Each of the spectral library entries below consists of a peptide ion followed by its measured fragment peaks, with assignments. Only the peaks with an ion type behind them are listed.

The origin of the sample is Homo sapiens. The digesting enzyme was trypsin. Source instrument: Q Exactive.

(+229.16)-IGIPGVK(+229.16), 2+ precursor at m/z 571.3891
(155.082 3) int PG
(183.149 4) int IP-CO
(211.144 3) int IP
(230.170 69) tag ion
(254.150 1) int PGV
(315.260 16) a1
(343.254 16) b1
(358.265 2) y1-H2O
(372.281 3) a2
(376.276 25) y1
(400.276 55) b2
(475.344 4) y2
(485.365 28) a3
(513.360 30) b3
(532.366 9) y3
(611.407 2) y4-H2O
(629.419 100) y4
(667.434 5) b5
(738.508 3) a6
(742.502 3) y5
(766.501 3) b6
(799.524 11) y6
ID confidence: 99%

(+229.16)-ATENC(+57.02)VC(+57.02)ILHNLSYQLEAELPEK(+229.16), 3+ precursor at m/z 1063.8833
(110.071 72) imm(H)
(228.134 7) int NL
(230.170 73) tag ion
(243.133 5) int LE
(251.150 11) int LH
(252.109 24) int HN
(301.207 17) b1
(365.191 12) int LHN
(376.275 46) y1
(402.256 7) b2
(503.304 7) a3
(505.316 9) y2
(531.298 16) b3
(602.372 100) y3
(645.341 19) b4
(715.455 23) y4
(777.377 16) a5
(805.372 40) b5
(827.918 7) b12++
(844.495 6) y5
(862.926 9) b13-NH3++
(876.448 10) a6
(904.440 36) b6
(915.544 7) y6
(943.957 7) b14-H2O++
(1044.572 6) y7
(1149.562 11) a8
(1157.665 6) y8
(1177.560 34) b8
(1290.643 22) b9
(1427.706 20) b10
(1541.746 11) b11
ID confidence: 99%

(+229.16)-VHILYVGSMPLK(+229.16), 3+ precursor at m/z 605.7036
(136.076 54) imm(Y)
(230.170 40) tag ion
(233.651 5) b2++
(329.239 16) b1
(376.276 55) y1
(433.244 3) int LYVG
(438.301 7) a2
(466.297 94) b2
(489.361 28) y2
(551.389 6) a3
(579.382 100) b3
(586.411 96) y3
(692.466 80) b4
(827.533 8) a5
(855.533 13) b5
(861.509 6) y6
ID confidence: 99%